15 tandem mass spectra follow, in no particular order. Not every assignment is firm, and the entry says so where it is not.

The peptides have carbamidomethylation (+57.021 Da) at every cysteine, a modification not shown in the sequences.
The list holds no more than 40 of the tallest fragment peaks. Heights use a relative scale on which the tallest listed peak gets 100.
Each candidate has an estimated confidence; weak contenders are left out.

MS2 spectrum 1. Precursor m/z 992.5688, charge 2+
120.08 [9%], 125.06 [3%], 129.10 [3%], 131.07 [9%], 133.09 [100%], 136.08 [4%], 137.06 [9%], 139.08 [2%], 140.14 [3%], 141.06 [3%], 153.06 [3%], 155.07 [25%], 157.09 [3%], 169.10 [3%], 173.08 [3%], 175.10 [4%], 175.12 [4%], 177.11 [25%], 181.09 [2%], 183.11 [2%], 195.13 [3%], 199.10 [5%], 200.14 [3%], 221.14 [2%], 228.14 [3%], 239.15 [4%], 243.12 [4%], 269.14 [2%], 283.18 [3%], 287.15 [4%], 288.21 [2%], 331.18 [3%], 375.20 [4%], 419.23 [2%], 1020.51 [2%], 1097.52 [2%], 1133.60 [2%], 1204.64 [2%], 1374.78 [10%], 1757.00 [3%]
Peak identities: 175.12 = y1 +R; 288.21 = y2 +I; 1374.78 = y12; 1757.00 = y16; 228.14 = b2 +QV; 200.14 = a2; 136.08 = imm(Y)
Match: QVPALTPLYLLSAAEEIR - long shot; alternatively LPAQKTEVFRGVLEQLR - long shot

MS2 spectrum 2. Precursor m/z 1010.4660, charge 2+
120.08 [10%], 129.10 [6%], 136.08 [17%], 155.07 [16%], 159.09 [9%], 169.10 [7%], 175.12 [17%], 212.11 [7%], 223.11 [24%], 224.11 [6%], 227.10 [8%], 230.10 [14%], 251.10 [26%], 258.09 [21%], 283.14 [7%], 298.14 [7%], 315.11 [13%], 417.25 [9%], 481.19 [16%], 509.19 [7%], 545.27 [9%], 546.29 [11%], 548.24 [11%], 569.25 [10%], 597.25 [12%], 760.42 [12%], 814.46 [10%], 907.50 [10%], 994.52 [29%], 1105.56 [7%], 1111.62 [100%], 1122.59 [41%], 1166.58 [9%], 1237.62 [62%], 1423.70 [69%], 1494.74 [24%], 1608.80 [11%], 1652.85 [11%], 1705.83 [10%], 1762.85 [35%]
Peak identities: 175.12 = y1 +R; 417.25 = y3 +LE; 546.29 = y4 +E; 760.42 = y6 +TL; 907.50 = y7 +F; 994.52 = y8 +S; 1122.59 = y9 +Q; 1237.62 = y10 +D; 1423.70 = y11 +W; 1494.74 = y12 +A; 1705.83 = y14 +PN; 1762.85 = y15 +G; 258.09 = b2 +PC; 315.11 = b3 +G; 597.25 = b6 +PNA; 1105.56 = y9-NH3; 230.10 = a2; 569.25 = a6; 212.11 = int PN; 283.14 = int PNA; 120.08 = imm(F); 159.09 = imm(W)
Match: PCGPNAWDQSFTLELER - near certain
Mods: only the fixed ones
Formula: C88H130N24O29S
Mass error: +0.9 ppm
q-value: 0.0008
Protein's organism: Homo sapiens
Residues whose order the peaks leave open: P1-C2, P4-N5, T12-L13, L15-E16

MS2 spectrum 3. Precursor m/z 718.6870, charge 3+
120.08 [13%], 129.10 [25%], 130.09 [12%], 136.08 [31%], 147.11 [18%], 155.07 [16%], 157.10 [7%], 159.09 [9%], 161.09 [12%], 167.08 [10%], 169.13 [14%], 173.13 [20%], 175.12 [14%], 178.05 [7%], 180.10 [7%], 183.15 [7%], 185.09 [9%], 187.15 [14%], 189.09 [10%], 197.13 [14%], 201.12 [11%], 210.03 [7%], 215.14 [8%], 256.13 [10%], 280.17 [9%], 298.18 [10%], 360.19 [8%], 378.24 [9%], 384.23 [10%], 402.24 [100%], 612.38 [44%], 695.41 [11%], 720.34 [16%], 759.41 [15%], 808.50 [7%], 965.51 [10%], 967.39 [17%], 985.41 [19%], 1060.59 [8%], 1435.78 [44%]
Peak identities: 147.11 = y1 +K; 402.24 = y4 +PGT; 612.38 = y6 +PL; 759.41 = y7 +M(+15.99); 189.09 = b2 +TS; 985.41 = b10; 129.10 = y1-H2O; 130.09 = y1-NH3; 384.23 = y4-H2O; 298.18 = y6-NH3++; 695.41 = y7-CH4SO; 808.50 = y8-CH4SO; 1435.78 = y15-CH4SO; 967.39 = b10-H2O; 161.09 = a2; 157.10 = int PS-CO; 167.08 = int PS-H2O; 173.13 = int SL-CO; 185.09 = int PS; 201.12 = int SL; 256.13 = int SAP
Match: TSNSQHGN(+0.98)SAPSLLM(+15.99)PLPGTK - toss-up; alternatively TSN(+0.98)SQHGNSAPSLLM(+15.99)PLPGTK - long shot; alternatively TSNSQ(+0.98)HGNSAPSLLM(+15.99)PLPGTK - long shot
Protein's organism: Homo sapiens

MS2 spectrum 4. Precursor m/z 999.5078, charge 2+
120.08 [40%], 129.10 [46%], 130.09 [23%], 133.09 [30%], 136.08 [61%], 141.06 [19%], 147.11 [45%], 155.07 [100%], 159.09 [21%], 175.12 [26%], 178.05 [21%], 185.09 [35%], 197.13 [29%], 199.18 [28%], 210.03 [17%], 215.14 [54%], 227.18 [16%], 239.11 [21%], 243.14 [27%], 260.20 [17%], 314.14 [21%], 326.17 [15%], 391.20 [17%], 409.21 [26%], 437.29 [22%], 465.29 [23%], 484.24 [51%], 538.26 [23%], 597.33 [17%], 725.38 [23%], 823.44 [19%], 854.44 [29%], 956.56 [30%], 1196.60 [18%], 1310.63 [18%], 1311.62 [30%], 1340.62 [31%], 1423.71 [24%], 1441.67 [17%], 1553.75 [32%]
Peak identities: 147.11 = y1 +K; 484.24 = b4; 597.33 = b5 +I; 725.38 = b6 +Q; 129.10 = y1-H2O; 130.09 = y1-NH3; 159.09 = imm(W)
Match: QLNQIQVHTTEDWAWK at M+1 - long shot; alternatively LTMFCTTNSLPMDLLLK - long shot

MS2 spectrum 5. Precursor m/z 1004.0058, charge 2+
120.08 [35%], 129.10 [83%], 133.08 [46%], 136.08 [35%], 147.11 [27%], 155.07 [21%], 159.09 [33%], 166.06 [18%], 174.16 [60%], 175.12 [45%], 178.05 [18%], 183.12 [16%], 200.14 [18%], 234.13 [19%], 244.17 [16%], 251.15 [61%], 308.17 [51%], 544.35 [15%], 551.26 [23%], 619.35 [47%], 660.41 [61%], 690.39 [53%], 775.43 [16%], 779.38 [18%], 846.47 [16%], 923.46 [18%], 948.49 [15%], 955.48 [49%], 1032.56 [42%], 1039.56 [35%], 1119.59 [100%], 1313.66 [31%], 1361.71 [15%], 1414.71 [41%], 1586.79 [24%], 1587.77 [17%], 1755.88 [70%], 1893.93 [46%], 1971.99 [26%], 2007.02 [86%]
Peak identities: 175.12 = y1 +R; 660.41 = y6; 775.43 = y7 +D; 846.47 = y8 +A; 1032.56 = y9 +W; 1119.59 = y10 +S; 1313.66 = y12 +GH; 1414.71 = y13 +T; 1893.93 = y18; 251.15 = b2 +LH; 308.17 = b3 +G; 2007.02 = precursor; 159.09 = imm(W)
Match: LHGLGDTGHSWADALSTIR - near certain
Mods: none
Formula: C87H135N27O28
Mass error: +0.0 ppm
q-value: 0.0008
Protein's organism: Homo sapiens
Residues whose order the peaks leave open: L4-D6, G8-H9, A14-I18

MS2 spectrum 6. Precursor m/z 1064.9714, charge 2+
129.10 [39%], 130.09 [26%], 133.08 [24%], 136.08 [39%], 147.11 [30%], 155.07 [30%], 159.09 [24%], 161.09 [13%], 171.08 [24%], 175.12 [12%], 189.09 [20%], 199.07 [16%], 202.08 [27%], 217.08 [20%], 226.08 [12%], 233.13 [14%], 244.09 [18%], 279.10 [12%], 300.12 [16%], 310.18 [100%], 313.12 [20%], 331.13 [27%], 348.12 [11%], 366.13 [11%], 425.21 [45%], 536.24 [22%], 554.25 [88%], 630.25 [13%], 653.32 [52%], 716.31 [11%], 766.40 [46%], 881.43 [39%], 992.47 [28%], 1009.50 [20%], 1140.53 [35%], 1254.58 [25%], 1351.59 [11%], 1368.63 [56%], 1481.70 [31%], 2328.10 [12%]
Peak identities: 147.11 = y1 +K; 310.18 = y2 +Y; 425.21 = y3 +D; 554.25 = y4 +E; 653.32 = y5 +V; 766.40 = y6 +L; 881.43 = y7 +D; 1140.53 = y9 +MQ; 1254.58 = y10 +N; 1368.63 = y11 +N; 1481.70 = y12 +L; 189.09 = b2 +TS; 129.10 = y1-H2O; 130.09 = y1-NH3; 536.24 = y4-H2O; 992.47 = y8-NH3; 1351.59 = y11-NH3; 171.08 = b2-H2O; 300.12 = b3-H2O; 630.25 = b6-H2O; 161.09 = a2; 199.07 = int SQ(+0.98)-H2O; 202.08 = int NS; 217.08 = int SQ(+0.98); 244.09 = int Q(+0.98)N; 279.10 = int DY; 313.12 = int SQ(+0.98)N-H2O; 331.13 = int SQ(+0.98)N; 136.08 = imm(Y)
Match: TSQ(+0.98)NSELNNMQDLVEDYK - likely; alternatively TSQN(+0.98)SELNNMQDLVEDYK - long shot
Protein's organism: Homo sapiens

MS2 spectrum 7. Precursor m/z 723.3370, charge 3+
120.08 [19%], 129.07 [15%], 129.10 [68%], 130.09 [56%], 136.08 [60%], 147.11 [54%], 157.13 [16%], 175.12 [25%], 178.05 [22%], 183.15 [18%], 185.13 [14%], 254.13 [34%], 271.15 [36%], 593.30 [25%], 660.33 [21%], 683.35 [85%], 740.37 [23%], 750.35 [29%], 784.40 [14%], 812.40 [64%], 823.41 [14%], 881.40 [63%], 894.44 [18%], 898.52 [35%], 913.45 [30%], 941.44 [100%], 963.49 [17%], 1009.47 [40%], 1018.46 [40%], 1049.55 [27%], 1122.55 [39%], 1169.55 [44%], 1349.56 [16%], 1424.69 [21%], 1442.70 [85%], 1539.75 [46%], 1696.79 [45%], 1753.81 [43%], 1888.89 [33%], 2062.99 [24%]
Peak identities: 147.11 = y1 +K; 683.35 = y5; 812.40 = y6 +E; 750.35 = y12++; 129.10 = y1-H2O; 130.09 = y1-NH3; 120.08 = imm(F); 136.08 = imm(Y)
Match: DQIYFMQTETPEYKMNK at M+2 - likely

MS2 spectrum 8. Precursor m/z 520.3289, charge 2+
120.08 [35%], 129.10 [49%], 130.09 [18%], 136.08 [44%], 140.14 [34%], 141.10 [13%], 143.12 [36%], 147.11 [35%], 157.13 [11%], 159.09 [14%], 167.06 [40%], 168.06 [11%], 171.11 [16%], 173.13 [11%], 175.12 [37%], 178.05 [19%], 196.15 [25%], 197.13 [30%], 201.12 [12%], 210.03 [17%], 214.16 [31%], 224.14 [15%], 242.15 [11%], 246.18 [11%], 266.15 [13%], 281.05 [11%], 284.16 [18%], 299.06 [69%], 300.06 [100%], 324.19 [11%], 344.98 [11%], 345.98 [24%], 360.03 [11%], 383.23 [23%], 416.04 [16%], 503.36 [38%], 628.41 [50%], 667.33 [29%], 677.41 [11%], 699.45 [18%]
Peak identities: 147.11 = y1 +K; 246.18 = y2 +V; 628.41 = y6; 699.45 = y7 +A; 242.15 = b2 +QL; 129.10 = y1-H2O; 130.09 = y1-NH3; 224.14 = b2-H2O; 324.19 = b3-NH3; 677.41 = b7-H2O; 214.16 = a2; 266.15 = int PSV-H2O; 284.16 = int PSV; 383.23 = int PSVV
Match: QLVAPSVVVK - near certain
Mods: none
Formula: C48H86N12O13
Mass error: -0.5 ppm
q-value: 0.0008
Protein's organism: Homo sapiens
Residues whose order the peaks leave open: Q1-L2, P5-V8

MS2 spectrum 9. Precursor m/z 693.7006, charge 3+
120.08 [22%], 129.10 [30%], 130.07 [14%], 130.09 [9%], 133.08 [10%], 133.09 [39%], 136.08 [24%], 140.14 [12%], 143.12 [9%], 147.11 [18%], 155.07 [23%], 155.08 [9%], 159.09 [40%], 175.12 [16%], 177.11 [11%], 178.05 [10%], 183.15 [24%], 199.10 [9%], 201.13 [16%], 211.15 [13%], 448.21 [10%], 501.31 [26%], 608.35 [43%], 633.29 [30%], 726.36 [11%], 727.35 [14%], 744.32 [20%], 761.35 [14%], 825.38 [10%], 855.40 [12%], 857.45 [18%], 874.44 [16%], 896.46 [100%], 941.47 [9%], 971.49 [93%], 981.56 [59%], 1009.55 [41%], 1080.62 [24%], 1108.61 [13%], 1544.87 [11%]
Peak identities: 147.11 = y1 +K; 448.21 = y4 +GED; 633.29 = y6 +GQ; 761.35 = y7 +Q; 874.44 = y8 +L; 971.49 = y9 +P; 726.36 = b7; 896.46 = b9 +LG; 1009.55 = b10 +I; 1108.61 = b11 +V; 129.10 = y1-H2O; 130.09 = y1-NH3; 744.32 = y7-NH3; 981.56 = a10; 1080.62 = a11; 155.08 = int PG; 183.15 = int PL-CO; 211.15 = int PL
Match: NSDRPGVLGIVPLQGQGEDK - very likely
Mods: none
Formula: C88H147N27O31
Mass error: +2.1 ppm
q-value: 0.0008
Protein's organism: Homo sapiens
Residues whose order the peaks leave open: N1-V7, L8-G9, G15-Q16, G17-D19

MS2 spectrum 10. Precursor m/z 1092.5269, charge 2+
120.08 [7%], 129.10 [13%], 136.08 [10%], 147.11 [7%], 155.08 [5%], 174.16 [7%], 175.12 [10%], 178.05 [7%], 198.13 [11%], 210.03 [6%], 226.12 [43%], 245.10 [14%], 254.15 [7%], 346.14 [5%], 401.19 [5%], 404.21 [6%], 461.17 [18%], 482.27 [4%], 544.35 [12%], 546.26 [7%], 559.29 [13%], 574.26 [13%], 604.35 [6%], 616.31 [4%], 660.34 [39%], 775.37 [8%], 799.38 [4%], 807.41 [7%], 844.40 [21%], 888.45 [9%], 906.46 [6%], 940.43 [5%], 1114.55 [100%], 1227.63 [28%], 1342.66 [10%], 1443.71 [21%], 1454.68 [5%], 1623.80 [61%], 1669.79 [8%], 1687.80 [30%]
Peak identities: 175.12 = y1 +R; 559.29 = y5; 660.34 = y6 +T; 775.37 = y7 +D; 888.45 = y8 +L; 1114.55 = y10 +PE; 1227.63 = y11 +L; 1342.66 = y12 +D; 1443.71 = y13 +T; 1687.80 = y15 +PM(+15.99); 844.40 = y15++; 1623.80 = y15-CH4SO; 1669.79 = y15-H2O; 254.15 = b3-H2O; 198.13 = int PQ-CO; 226.12 = int PQ; 245.10 = int PM(+15.99); 346.14 = int PM(+15.99)T; 461.17 = int PM(+15.99)TD; 574.26 = int PM(+15.99)TDL
Match: ASIPQPM(+15.99)TDLPELDTPESAR - very likely
Mods: oxidation on M7
Formula: C92H150N24O35S
Mass error: -1.1 ppm
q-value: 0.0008
Protein's organism: Homo sapiens
Residues whose order the peaks leave open: A1-Q5, P6-M7, P11-E12, P16-A19

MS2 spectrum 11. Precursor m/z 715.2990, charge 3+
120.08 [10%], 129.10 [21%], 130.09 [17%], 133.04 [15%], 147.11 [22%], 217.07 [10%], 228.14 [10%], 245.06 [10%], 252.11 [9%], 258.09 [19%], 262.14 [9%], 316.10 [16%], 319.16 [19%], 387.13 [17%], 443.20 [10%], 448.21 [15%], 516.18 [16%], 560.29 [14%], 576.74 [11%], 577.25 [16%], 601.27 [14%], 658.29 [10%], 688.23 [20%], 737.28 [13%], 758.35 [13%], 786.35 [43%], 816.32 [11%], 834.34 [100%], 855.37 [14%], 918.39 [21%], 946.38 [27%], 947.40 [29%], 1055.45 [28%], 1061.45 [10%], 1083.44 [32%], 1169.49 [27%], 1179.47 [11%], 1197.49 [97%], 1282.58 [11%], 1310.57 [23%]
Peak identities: 147.11 = y1 +K; 262.14 = y2 +D; 319.16 = y3 +G; 448.21 = y4 +E; 577.25 = y5 +E; 737.28 = y6 +C; 834.34 = y7 +P; 1061.45 = y9 +NI; 245.06 = b2 +M(+15.99)D(-18.01); 443.20 = b4 +VV; 601.27 = b6 +GT; 658.29 = b7 +G; 786.35 = b8 +Q; 946.38 = b9 +C; 1083.44 = b10 +H; 1197.49 = b11 +N; 1310.57 = b12 +I; 129.10 = y1-H2O; 130.09 = y1-NH3; 816.32 = y7-H2O; 1179.47 = b11-H2O; 217.07 = a2; 758.35 = a8; 918.39 = a9; 1055.45 = a10; 1169.49 = a11; 1282.58 = a12; 228.14 = int NI; 252.11 = int HN; 258.09 = int PC; 387.13 = int PCE; 516.18 = int PCEE; 688.23 = int PCEEGD; 133.04 = imm(C(cam))
Match: M(+15.99)D(-18.01)VVGTGQCHNIPCEEGDK - very likely
Mods: oxidation on M1 and dehydration on D2
Formula: C85H134N26O33S3
Mass error: -0.8 ppm
Protein's organism: Homo sapiens
Residues whose order the peaks leave open: M1-D2, G5-T6

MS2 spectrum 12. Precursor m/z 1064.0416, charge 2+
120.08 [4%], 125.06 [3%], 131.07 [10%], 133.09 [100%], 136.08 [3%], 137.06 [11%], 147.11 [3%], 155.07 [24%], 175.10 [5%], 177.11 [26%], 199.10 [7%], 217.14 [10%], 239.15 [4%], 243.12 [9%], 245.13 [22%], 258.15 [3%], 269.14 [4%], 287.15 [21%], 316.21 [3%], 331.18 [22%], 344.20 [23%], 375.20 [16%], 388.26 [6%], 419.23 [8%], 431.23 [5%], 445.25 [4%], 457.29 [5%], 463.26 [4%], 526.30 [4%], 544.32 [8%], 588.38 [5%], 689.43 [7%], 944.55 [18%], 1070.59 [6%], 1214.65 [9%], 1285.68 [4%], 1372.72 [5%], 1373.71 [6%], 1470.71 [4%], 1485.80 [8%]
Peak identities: 147.11 = y1 +K; 388.26 = y3 +LQ; 588.38 = y5 +SI; 689.43 = y6 +T; 944.55 = y9 +PSA; 445.25 = b4; 544.32 = b5 +V; 258.15 = y2-NH3; 1070.59 = y11-H3PO4; 1214.65 = y13-H3PO4; 1285.68 = y14-H3PO4; 1372.72 = y15-H3PO4; 1485.80 = y16-H3PO4; 526.30 = b5-H2O; 344.20 = int PFV; 431.23 = int SPFV; 457.29 = int PFVL; 120.08 = imm(F)
Match: LSPFVLSAGSGS(+79.97)PSATSILQK - very likely; alternatively LSPFVLSAGS(+79.97)GSPSATSILQK - long shot
Mods: phosphorylation on S12
Formula: C91H152N23O33P
Mass error: +1.2 ppm
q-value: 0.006
Protein's organism: Homo sapiens
Residues whose order the peaks leave open: L1-F4, L6-S12, P13-A15, S17-I18, L19-Q20

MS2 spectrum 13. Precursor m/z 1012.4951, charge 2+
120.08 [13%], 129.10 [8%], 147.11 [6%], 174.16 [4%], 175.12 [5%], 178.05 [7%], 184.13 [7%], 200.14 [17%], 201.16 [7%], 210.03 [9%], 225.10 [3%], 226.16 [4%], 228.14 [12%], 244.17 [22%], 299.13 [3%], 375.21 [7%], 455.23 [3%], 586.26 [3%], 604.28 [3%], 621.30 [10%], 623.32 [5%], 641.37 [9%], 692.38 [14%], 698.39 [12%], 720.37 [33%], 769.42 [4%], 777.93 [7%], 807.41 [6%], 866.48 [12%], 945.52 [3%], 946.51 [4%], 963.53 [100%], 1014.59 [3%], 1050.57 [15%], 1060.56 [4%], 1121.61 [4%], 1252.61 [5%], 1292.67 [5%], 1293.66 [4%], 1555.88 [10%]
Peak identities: 147.11 = y1 +K; 244.17 = y2 +P; 641.37 = y6; 698.39 = y7 +G; 769.42 = y8 +A; 866.48 = y9 +P; 963.53 = y10 +P; 1050.57 = y11 +S; 1121.61 = y12 +A; 1292.67 = y14 +GN; 228.14 = b2 +NL; 375.21 = b3 +F; 604.28 = b5 +NN(+0.98); 129.10 = y1-H2O; 226.16 = y2-H2O; 945.52 = y10-H2O; 946.51 = y10-NH3; 200.14 = a2; 120.08 = imm(F)
Match: NLFNN(+0.98)QGNASPPAGPSNVPK - toss-up; alternatively NLFN(+0.98)NQGNASPPAGPSNVPK - long shot
Protein's organism: Homo sapiens

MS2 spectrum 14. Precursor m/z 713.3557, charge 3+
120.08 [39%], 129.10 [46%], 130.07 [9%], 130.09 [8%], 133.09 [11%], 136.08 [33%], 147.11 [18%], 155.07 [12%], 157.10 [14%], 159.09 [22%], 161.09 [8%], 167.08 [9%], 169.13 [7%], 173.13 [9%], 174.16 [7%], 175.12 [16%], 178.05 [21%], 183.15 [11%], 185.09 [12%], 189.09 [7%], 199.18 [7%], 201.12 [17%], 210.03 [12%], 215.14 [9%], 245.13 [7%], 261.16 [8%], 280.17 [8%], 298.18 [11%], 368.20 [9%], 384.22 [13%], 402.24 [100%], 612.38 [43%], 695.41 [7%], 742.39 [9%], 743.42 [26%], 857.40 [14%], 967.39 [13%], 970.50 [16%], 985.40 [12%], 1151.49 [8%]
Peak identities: 147.11 = y1 +K; 402.24 = y4 +PGT; 612.38 = y6 +PL; 743.42 = y7 +M; 189.09 = b2 +TS; 985.40 = b10; 129.10 = y1-H2O; 130.09 = y1-NH3; 384.22 = y4-H2O; 298.18 = y6-NH3++; 967.39 = b10-H2O; 1151.49 = b12-H2O; 161.09 = a2; 157.10 = int PS-CO; 167.08 = int PS-H2O; 173.13 = int SL-CO; 185.09 = int PS; 201.12 = int SL
Match: TSNSQHGN(+0.98)SAPSLLMPLPGTK - toss-up; alternatively TSN(+0.98)SQHGNSAPSLLMPLPGTK - long shot; alternatively TSNSQ(+0.98)HGNSAPSLLMPLPGTK - long shot
Protein's organism: Homo sapiens

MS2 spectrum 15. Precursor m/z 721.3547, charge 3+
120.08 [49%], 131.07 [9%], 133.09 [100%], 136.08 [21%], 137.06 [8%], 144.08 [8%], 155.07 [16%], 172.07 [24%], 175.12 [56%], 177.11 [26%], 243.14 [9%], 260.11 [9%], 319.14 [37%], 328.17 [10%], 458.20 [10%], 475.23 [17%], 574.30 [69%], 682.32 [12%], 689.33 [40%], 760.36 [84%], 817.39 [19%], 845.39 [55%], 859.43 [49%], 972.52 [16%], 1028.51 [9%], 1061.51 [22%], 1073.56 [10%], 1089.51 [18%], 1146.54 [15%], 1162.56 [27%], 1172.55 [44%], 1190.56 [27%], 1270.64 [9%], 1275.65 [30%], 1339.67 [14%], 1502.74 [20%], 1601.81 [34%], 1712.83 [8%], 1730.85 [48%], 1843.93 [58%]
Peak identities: 175.12 = y1 +R; 475.23 = y4 +NAD; 574.30 = y5 +V; 689.33 = y6 +D; 760.36 = y7 +A; 859.43 = y8 +V; 972.52 = y9 +L; 1073.56 = y10 +T; 1730.85 = y15; 1843.93 = y16 +L; 172.07 = b2 +NG; 319.14 = b3 +F; 682.32 = b6 +LE(+21.98)V; 845.39 = b7 +Y; 1089.51 = b9 +PF; 1190.56 = b10 +T; 458.20 = y4-NH3; 1712.83 = y15-H2O; 1172.55 = b10-H2O; 144.08 = a2; 817.39 = a7; 1061.51 = a9; 1162.56 = a10; 120.08 = imm(F); 136.08 = imm(Y)
Match: NGFLEVYPFTLVADVNADR, carrying a sodium ion in place of a proton (+21.982 Da) at an undetermined site - very likely
Protein's organism: Homo sapiens

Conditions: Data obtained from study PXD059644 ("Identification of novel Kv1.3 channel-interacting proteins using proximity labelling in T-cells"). The biological source of the sample is Homo sapiens. Proximity-labelling proteomics to find proteins interacting with the Kv1.3 potassium channel in Jurkat T cells. TurboID was fused to the N or C terminus of Kv1.3, or to a C-terminal fusion lacking the PDZ-binding motif, and stably expressed. Biotinylated proteins (streptavidin pull-down) and whole-cell proteomes were compared with untransduced control cells (n=3 per group). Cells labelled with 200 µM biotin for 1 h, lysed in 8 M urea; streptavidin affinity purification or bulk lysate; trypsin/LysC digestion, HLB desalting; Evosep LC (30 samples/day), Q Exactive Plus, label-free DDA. Digestion protease: trypsin. Processing: isotope clusters collapsed and converted to charge 1; other peaks left as measured.